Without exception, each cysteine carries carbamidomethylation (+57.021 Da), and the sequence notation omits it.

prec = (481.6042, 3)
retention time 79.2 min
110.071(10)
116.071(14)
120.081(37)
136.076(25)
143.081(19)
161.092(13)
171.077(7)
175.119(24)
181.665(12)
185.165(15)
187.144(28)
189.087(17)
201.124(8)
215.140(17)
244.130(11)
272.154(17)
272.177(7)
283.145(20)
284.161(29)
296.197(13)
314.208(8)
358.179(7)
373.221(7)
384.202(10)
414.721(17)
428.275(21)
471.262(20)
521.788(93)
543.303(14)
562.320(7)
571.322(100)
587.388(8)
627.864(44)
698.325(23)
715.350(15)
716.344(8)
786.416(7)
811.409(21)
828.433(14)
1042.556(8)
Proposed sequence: STIVTLLGDDRPR, probability 0.99
Modifications: none; Elemental formula: C61H107N19O21; Calculated monoisotopic mass: 1441.7889 Da; Precursor mass error: +1.3 ppm; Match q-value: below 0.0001; Observed mass: 1441.791 Da
Matched peaks: [(161.092, "a(2)"), (171.077, "b(2)-H2O"), (175.119, "y(1)"), (187.144, "int TI-CO"), (189.087, "b(2)"), (201.124, "int VT"), (215.140, "int TI"), (272.154, "y(4)++"), (284.161, "b(3)-H2O"), (296.197, "int TIV-H2O"), (314.208, "int TIV"), (358.179, "y(6)++"), (414.721, "y(7)++"), (428.275, "y(3)"), (471.262, "y(8)++"), (521.788, "y(9)++"), (543.303, "y(4)"), (562.320, "y(10)-H2O++"), (571.322, "y(10)++"), (627.864, "y(11)++"), (698.325, "y(6)-NH3"), (715.350, "y(6)"), (811.409, "y(7)-NH3"), (828.433, "y(7)")]

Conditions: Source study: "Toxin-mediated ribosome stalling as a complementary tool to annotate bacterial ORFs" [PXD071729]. Origin (species): Mycobacterium tuberculosis H37Rv. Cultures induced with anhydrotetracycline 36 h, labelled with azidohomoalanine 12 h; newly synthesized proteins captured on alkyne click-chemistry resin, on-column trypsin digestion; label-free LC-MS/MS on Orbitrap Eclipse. Digestion was done with trypsin. Recorded on Orbitrap Eclipse.